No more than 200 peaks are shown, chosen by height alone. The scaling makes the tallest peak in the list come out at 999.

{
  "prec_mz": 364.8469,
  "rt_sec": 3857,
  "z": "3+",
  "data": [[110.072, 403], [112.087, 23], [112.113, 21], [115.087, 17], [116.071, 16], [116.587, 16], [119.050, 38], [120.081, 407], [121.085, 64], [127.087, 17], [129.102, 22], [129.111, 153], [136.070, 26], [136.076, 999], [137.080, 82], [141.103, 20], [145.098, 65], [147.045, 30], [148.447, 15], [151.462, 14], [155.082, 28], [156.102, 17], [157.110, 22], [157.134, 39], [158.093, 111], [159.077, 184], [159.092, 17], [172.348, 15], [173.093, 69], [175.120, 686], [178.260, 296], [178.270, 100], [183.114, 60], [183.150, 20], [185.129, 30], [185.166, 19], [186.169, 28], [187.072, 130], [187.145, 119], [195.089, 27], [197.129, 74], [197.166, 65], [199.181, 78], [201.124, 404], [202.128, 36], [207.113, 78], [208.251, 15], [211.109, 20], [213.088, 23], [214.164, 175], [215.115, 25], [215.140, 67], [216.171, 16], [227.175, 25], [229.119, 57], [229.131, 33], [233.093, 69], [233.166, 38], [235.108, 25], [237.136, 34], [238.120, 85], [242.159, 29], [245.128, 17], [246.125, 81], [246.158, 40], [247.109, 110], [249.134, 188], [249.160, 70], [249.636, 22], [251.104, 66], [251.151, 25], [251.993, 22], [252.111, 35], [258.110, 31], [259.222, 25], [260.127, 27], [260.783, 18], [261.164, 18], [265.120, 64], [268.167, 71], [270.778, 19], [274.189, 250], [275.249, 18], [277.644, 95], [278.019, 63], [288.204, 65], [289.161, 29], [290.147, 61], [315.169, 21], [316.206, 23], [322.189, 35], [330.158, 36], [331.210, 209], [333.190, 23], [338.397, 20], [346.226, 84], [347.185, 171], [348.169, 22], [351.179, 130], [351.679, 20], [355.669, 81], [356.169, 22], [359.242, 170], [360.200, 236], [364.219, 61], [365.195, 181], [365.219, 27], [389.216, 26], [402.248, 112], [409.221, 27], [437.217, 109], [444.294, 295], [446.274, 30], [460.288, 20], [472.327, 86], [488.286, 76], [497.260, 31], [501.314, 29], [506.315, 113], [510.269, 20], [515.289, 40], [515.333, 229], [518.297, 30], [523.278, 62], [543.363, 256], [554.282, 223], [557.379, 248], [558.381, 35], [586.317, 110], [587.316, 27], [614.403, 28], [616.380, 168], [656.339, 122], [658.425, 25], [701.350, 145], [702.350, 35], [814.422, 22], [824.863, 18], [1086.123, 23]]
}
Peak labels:
175.120 → y1
246.158 → y2
360.200 → y4
497.260 → y5
249.134 → y5(2+)
554.282 → y6
277.644 → y6(2+)
701.350 → y7
351.179 → y7(2+)
157.110 → y1-H2O
158.093 → y1-NH3
229.131 → y2-NH3
251.104 → a2
252.111 → int(GHG)
110.072 → immonium H
112.087 → immonium R-NH3
120.081 → immonium F
136.076 → immonium Y
121.085 → immonium F+i
137.080 → immonium Y+i
249.636 → y5(2+)+i
351.679 → y7(2+)+i
702.350 → y7+i
Suggested sequence: YDIFGHGGAR (99%)
Modified residues: none | Backbone bonds with an ion: 6 of 9 | Protein match: Iron-sulfur cluster carrier protein (RHE_CH00859, Q2KBW6) | Residues: 312-321 | Protein's organism: Rhizobium etli | Neutral mass: 1091.519 Da | Order not fixed by the main ion series: Y1-I3

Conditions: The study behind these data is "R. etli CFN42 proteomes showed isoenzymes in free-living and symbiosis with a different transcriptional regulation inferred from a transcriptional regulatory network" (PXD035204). Sampled organism(s): Rhizobium etli CFN 42. The digestion used trypsin. Spectra were recorded on LTQ using HCD fragmentation.